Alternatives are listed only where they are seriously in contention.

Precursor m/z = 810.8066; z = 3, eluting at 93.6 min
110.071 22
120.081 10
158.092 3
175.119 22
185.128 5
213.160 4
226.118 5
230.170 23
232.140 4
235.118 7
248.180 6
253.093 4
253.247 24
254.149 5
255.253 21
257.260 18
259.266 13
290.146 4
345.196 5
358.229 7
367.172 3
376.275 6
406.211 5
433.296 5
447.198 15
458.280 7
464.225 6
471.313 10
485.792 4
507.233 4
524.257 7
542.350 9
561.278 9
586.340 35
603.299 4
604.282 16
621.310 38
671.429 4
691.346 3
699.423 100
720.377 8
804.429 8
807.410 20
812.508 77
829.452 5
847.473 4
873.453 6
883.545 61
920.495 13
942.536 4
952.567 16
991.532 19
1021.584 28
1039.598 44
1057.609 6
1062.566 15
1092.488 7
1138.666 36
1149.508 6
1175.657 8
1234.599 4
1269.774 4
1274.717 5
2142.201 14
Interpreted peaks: [(175.119, "y1"), (290.146, "y2"), (524.257, "y4"), (621.310, "y5"), (720.377, "y6"), (807.410, "y7"), (920.495, "y8"), (991.532, "y9"), (1062.566, "y10"), (1175.657, "y11"), (1274.717, "y12"), (345.196, "b1"), (458.280, "b2"), (586.340, "b3"), (699.423, "b4"), (812.508, "b5"), (883.545, "b6"), (1057.609, "b8"), (158.092, "y1-NH3"), (507.233, "y4-NH3"), (603.299, "y5-H2O"), (604.282, "y5-NH3"), (952.567, "b7-H2O"), (1039.598, "b8-H2O"), (1138.666, "b9-H2O"), (671.429, "a4"), (185.128, "internal IA"), (213.160, "internal VL"), (235.118, "internal PH"), (253.093, "internal HD"), (447.198, "internal PPHD"), (110.071, "imm H"), (230.170, "whole tag")]
Possible peptides:
1. [TMT6plex]-DLQLIASSVVLAALSVPPHDR (99%)
PTMs: a TMT 6/10/11-plex tag on the N-terminus
Chemical formula: C106[13C]4H185N28[15N]O32
Precursor error: +5.5 ppm
Intensity explained: 71%
Bonds covered: 18 of 20
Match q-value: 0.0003
Residues whose order the peaks leave open: P18-H19

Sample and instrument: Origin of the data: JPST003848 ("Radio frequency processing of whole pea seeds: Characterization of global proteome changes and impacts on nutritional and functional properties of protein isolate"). The material is from Lathyrus oleraceus subsp. oleraceus. Yellow pea seeds were treated with radio frequency processing and the protein isolate was analysed by TMT-labelled global proteomics. Runs are fractions of two TMT plexes; the mixed conditions are labelled within each run. Sample conditions: material: seed protein isolate. The proteins were cleaved with trypsin. Data were collected on Q Exactive.